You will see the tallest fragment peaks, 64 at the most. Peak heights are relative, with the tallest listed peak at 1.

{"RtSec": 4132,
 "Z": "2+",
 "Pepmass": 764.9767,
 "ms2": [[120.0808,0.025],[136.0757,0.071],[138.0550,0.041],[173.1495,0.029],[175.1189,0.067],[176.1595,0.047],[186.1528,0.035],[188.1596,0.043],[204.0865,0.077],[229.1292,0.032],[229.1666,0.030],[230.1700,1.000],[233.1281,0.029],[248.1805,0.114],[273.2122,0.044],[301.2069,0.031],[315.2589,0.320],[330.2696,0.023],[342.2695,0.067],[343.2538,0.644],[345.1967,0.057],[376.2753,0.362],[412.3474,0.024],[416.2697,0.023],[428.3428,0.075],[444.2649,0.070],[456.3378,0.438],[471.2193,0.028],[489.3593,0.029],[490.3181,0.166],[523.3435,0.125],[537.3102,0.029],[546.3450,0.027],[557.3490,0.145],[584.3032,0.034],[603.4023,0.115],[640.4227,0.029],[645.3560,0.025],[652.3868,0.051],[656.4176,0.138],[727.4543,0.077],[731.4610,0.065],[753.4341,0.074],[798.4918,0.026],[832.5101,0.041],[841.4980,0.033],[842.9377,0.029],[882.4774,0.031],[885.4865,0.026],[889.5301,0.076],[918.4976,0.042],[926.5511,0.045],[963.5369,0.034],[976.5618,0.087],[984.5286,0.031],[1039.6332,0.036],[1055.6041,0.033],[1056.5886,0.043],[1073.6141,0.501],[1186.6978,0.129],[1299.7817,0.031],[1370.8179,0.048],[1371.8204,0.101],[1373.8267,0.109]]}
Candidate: [+229.1629]-ILPSGTQLNK[+229.1629] - 0.99
Modifications: a TMT 6/10/11-plex tag on the N-terminus and a TMT 6/10/11-plex tag on K10; Calculated monoisotopic mass: 1527.9390 Da; Share of listed intensity explained: 66%; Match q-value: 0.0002; Neutral mass: 1527.939 Da; Order not fixed by the main ion series: none
Peak labels: intact tag = 230.1700, a1 = 315.2589, b1 = 343.2538, y1 = 376.2753, a2 = 428.3428, b2 = 456.3378, int(PSGTQ) = 471.2193, y2 = 490.3181, y8^2 = 537.3102, int(PSGTQL) = 584.3032, y3 = 603.4023, b4 = 640.4227, y4 = 731.4610, b6 = 798.4918, y5 = 832.5101, y6 = 889.5301, b7 = 926.5511, y7 = 976.5618, b8 = 1039.6332, y8-18 = 1055.6041, y8-17 = 1056.5886, y8 = 1073.6141, y9 = 1186.6978

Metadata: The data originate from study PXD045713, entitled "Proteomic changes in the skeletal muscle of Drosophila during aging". Organism: Drosophila melanogaster. Recorded for this sample: run type: fraction series; strain: w1118; material: thorax (skeletal muscle), male; mixed conditions: age 1 week and 8 weeks; fraction: 8. Protein digestion was performed with trypsin. Note that the data were acquired on Orbitrap Fusion with HCD fragmentation.